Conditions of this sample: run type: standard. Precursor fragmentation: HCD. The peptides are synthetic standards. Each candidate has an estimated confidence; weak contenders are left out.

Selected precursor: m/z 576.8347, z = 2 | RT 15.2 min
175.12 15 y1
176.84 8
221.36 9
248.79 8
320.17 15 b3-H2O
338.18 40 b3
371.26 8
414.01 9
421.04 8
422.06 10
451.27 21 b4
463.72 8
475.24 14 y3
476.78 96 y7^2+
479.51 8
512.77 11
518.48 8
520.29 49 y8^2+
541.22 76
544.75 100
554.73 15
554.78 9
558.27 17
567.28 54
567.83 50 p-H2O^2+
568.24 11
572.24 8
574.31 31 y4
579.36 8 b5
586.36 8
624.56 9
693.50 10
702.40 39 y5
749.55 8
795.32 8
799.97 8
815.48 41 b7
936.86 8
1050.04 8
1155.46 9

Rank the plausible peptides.
ISHLKVHYR, probability 99%

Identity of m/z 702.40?
The peak at m/z 702.40 comes from y5, that is, the last 5 residues (KVHYR), charge 1+.

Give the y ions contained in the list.
y1, y3, y4, y5, y7 and y8.

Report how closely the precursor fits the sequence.
The computed m/z is 576.8355; the error is therefore -1.3 ppm.

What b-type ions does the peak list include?
b3, b4, b5 and b7.